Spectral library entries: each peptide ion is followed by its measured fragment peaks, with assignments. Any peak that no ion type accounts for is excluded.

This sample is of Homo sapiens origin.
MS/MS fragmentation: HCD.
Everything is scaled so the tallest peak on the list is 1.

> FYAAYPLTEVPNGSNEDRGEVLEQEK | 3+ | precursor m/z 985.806
{1170.571, 1.00} y21²⁺
{382.176, 0.37} b3
{900.922, 0.31} y16²⁺
{453.213, 0.28} b4
{311.139, 0.25} b2
{283.144, 0.24} a2
{588.281, 0.16} a5
{306.145, 0.15} int(YAA)
{1252.109, 0.15} y22²⁺
{1065.504, 0.15} y19²⁺
{1800.837, 0.15} y16
{136.076, 0.14} Y immonium
{441.235, 0.13} int(PLTE)
{950.457, 0.12} y17²⁺
{540.303, 0.11} int(PLTEV)
{1162.062, 0.10} y21-NH3²⁺
{425.219, 0.09} a4
{120.081, 0.08} F immonium
{616.277, 0.08} b5
{1287.628, 0.07} y23²⁺
{1014.980, 0.07} y18²⁺
{1087.573, 0.06} y9
{1323.146, 0.06} y24²⁺
{1122.047, 0.06} y20²⁺
{469.210, 0.05} int(YAAY)
{183.149, 0.04} int(PL-CO)
{1161.570, 0.04} y21-H2O²⁺
{533.257, 0.04} y4
{235.108, 0.04} int(YA)
{312.191, 0.04} int(PLT)
{211.144, 0.04} int(PL)
{261.123, 0.03} int(YP)
{892.408, 0.03} y16-NH3²⁺
{404.214, 0.03} y3
{387.188, 0.03} y3-NH3
{646.339, 0.02} y5
{1783.809, 0.02} y16-NH3
{330.168, 0.02} int(TEV)
{231.098, 0.02} int(TE)
{1005.980, 0.02} y18-H2O²⁺
{852.397, 0.02} y15²⁺
{386.203, 0.02} y3-H2O
{294.182, 0.02} int(PLT-H2O)
Match confidence: 0.99

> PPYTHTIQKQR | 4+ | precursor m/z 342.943
{559.337, 1.00} y4
{303.181, 0.89} y2
{424.571, 0.89} y10³⁺
{338.690, 0.72} precursor-NH3⁴⁺
{431.275, 0.72} y3
{233.131, 0.71} int(PY-CO)
{175.121, 0.71} y1
{588.326, 0.66} y9²⁺ M+1
{110.073, 0.65} H immonium
{587.826, 0.61} y9²⁺
{578.819, 0.47} y9-H2O²⁺
{773.465, 0.46} y6
{338.940, 0.46} precursor-NH3⁴⁺ M+1
{455.768, 0.42} y7²⁺
{239.116, 0.42} int(TH)
{506.294, 0.41} y8²⁺
{136.077, 0.41} Y immonium
{286.153, 0.40} y2-NH3
{672.426, 0.39} y5
{446.763, 0.38} y7-H2O²⁺
{497.786, 0.33} y8-NH3²⁺
{497.288, 0.33} y8-H2O²⁺
{542.311, 0.31} y4-NH3
{589.309, 0.27} b10-NH3²⁺
{340.166, 0.26} b3-H2O
{338.441, 0.25} precursor-H2O⁴⁺
{261.125, 0.24} int(PY)
{387.238, 0.22} y6²⁺
{358.181, 0.20} b3
{336.713, 0.11} y5²⁺
{349.171, 0.10} b6²⁺
{755.457, 0.09} y6-H2O
{271.660, 0.09} y4-NH3²⁺
{298.648, 0.08} b5²⁺
{207.629, 0.08} y3-NH3²⁺
{211.122, 0.07} int(TH-CO)
{679.322, 0.07} b6-H2O
{756.451, 0.07} y6-NH3
Match confidence: 0.99